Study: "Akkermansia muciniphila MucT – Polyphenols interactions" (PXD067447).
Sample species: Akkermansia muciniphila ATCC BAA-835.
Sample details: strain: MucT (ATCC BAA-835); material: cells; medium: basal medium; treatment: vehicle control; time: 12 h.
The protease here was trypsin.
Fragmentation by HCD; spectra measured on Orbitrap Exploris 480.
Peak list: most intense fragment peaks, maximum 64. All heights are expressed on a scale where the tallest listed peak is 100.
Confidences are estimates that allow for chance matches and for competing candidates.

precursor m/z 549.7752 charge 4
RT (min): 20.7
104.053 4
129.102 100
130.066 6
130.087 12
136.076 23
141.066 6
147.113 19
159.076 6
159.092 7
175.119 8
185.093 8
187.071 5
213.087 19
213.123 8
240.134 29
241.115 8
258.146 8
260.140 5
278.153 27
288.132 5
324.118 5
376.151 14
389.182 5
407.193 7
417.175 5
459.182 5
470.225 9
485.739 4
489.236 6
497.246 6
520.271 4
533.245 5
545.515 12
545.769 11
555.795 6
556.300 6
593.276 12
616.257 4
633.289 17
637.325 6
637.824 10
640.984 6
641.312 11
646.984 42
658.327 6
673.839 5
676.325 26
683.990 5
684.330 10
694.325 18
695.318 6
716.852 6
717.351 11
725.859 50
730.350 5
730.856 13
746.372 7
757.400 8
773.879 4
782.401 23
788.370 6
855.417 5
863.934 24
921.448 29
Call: KEPDYLVSRDNGKTWEMK (confidence 0.99)
Calculated mass: 2195.0681 Da | Bonds covered: 12 of 17 | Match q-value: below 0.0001 | Source protein: exo-alpha-sialidase (Amuc_1547, B2ULI1) | Taxon: Akkermansia muciniphila | Neutral mass: 2195.072 Da
Annotation: 104.05 (imm(M)); 129.10 (y1-18); 130.09 (y1-17); 136.08 (imm(Y)); 147.11 (y1); 159.09 (imm(W)); 185.09 (internal PD-28); 213.09 (internal PD); 240.13 (b2-18); 241.12 (b2-17); 258.15 (b2); 260.14 (internal TW-28); 278.15 (y2); 288.13 (internal TW); 376.15 (internal PDY); 389.18 (y3-18); 407.19 (y3); 417.18 (internal TWE); 470.23 (b4); 489.24 (internal PDYL); 497.25 (y8^2); 545.52 (precursor-17^4); 545.77 (precursor-17^4 13C); 593.28 (y4); 616.26 (b5-17); 633.29 (b5); 646.98 (y16^3); 676.33 (y11^2); 683.99 (b17^3); 684.33 (b17^3 13C); 694.33 (y5); 716.85 (y12-18^2); 717.35 (y12-17^2); 725.86 (y12^2); 746.37 (b6); 782.40 (y13^2); 855.42 (y14-17^2); 863.93 (y14^2); 921.45 (y15^2)